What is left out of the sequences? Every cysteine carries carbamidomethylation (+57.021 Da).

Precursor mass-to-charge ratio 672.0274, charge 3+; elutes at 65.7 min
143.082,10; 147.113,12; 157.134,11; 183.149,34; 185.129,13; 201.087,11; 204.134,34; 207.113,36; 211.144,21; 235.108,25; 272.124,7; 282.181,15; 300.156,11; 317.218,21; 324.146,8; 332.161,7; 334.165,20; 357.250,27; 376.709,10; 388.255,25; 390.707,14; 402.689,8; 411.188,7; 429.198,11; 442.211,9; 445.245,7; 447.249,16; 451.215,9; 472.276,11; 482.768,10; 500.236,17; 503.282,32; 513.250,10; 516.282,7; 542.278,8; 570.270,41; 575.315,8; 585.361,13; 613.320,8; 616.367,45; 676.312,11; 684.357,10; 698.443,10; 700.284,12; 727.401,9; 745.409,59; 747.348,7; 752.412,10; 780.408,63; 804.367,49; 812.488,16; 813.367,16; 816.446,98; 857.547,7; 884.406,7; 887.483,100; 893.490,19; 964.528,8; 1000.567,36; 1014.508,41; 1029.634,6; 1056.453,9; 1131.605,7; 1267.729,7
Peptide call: YAPIACAGPLLAAEIDALGK
Confidence: confident, 99%
Mods: only the fixed ones
Formula: C91H148N22O27S
Theoretical neutral mass: 2013.0605 Da
Precursor error: -0.1 ppm
Matched intensity: 69%
Bonds covered: 17 of 19
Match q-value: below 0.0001
Observed mass: 2013.060 Da
Order not shown by the fragments: Y1-A2, P9-L10
Fragment annotation:
int AA	143.082
y1	147.113
int IA-CO	157.134
int PI-CO	183.149
int IA	185.129
int AE	201.087
y2	204.134
a2	207.113
int PI	211.144
b2	235.108
int AAE	272.124
int API	282.181
int IDA	300.156
y3	317.218
b3	332.161
y4	388.255
int AEID	429.198
int PIAC	442.211
b4	445.245
y5	503.282
int PIACA	513.250
b5	516.282
int PIACAG	570.270
y6	616.367
b6	676.312
y7-H2O	727.401
y7	745.409
b7	747.348
b8	804.367
y8	816.446
y9	887.483
y10	1000.567
b10	1014.508
y13	1267.729

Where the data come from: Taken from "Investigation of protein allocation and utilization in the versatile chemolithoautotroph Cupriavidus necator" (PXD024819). The sample comes from Cupriavidus necator H16. Conditions of this sample: strain: H16 (DSM 428); genome: GCA_000009285.2; material: whole cells; setting: chemostat steady state; medium: minimal medium, ammonium limitation (fructose carbon source); dilution rate: 0.25 per hour. The peptides result from digestion with trypsin. These are HCD spectra acquired on Q Exactive HF.